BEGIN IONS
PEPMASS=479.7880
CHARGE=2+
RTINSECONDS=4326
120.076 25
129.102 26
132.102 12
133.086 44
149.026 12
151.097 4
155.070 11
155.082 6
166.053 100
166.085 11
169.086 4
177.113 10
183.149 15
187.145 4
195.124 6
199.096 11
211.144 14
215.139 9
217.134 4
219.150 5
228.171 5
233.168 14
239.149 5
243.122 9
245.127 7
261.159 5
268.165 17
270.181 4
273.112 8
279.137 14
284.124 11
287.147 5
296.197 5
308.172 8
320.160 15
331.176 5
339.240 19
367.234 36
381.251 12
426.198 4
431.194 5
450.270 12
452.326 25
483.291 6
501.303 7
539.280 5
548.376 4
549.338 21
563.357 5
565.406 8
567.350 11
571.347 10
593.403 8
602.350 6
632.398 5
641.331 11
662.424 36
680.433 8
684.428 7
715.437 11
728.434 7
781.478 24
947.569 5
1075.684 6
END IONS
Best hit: LPLGVISIM(ox)
Confidence: very strong, 98%
Precursor mass error: +4.7 ppm | Explained intensity: 42% | Backbone bonds with an ion: 5 of 8 | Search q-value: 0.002 | Organism: Homo sapiens | Precursor neutral mass: 957.561 Da | Order taken from the database: L1-P2, L3-G4, V5-I6
Peak annotations: y1 166.05; int PLGV 367.23; b7-18 662.42; y8-64 781.48; int PLG 268.17; a2 183.15; y2 279.14; b2 211.14; b4 381.25; int PLGVIS 567.35; y6-64 571.35; y2-64 215.14; b7 680.43; b6 593.40; a6 565.41; y7-64 684.43; int LGV 270.18

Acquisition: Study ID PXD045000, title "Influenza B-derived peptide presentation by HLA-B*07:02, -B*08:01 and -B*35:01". Taxon: Homo sapiens. Sample details: strain: C1R.B*35:01; material: B-lymphoblastoid cells; genotype: transfected with HLA-B*35:01; treatment: uninfected; extract: HLA class I peptides immunopurified with W6/32 antibody; fraction: pool 4. Enzyme field: none; sample not digested. Acquisition was done on Q Exactive.